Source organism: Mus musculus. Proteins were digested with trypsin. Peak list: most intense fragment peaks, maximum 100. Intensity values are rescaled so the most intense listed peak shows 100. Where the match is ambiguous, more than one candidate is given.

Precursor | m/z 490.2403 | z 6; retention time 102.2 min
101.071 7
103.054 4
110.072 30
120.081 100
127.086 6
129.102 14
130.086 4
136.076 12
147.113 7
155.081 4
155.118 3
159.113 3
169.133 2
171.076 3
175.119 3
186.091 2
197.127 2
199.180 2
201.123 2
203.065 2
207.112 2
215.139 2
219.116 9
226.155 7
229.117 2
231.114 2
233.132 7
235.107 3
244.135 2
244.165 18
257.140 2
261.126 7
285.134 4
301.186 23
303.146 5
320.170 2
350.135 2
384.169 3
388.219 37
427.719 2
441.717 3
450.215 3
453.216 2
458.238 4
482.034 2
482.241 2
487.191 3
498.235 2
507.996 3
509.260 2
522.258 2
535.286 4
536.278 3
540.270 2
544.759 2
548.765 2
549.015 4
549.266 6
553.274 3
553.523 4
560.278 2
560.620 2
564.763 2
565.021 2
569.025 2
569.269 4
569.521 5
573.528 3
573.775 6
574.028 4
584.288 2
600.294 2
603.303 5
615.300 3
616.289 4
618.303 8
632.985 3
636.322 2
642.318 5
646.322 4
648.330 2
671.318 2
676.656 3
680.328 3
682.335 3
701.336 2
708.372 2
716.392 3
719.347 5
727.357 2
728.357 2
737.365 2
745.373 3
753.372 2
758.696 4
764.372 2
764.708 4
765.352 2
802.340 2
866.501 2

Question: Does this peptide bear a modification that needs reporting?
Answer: Yes, report oxidation on M1.

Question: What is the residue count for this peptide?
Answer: Residue count: 25.

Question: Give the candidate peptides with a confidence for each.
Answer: M[+15.9949]VHFLTHYADKIESVHFSDQFSGPK
Confidence in the match: 99%

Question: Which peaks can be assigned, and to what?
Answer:
* 120.081 = imm(F)
* 388.219 = y(4)
* 110.072 = imm(H)
* 301.186 = y(3)
* 244.165 = y(2)
* 129.102 = y(1)-H2O
* 136.076 = imm(Y)
* 219.116 = a(2)
* 147.113 = y(1)
* 101.071 = imm(Q)
* 226.155 = y(2)-H2O
* 127.086 = internal-GP-CO
* 642.318 = b(16)³⁺
* 130.086 = y(1)-NH3
* 758.696 = b(19)³⁺
* 155.081 = internal-GP
* 535.286 = y(5)
* 285.134 = internal-HF
* 646.322 = y(6)-NH3
* 235.107 = internal-YA
* 441.717 = b(7)²⁺
* 487.191 = internal-HYAD
* 384.169 = b(3)
* 745.373 = b(6)
* 680.328 = b(11)²⁺
* 207.112 = internal-YA-CO
* 350.135 = internal-YAD
* 197.127 = internal-LT-H2O
* 203.065 = internal-SD
* 320.170 = b(3)-CH4SO
* 257.140 = internal-HF-CO
* 215.139 = internal-LT
* 728.357 = b(12)-NH3²⁺
* 727.357 = b(6)-H2O
* 671.318 = b(11)-H2O²⁺

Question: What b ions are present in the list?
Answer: b3, b6, b7, b11, b16 and b19.

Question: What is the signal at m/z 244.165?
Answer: m/z 244.165 represents y(2), namely the last 2 residues (PK), charge 1+.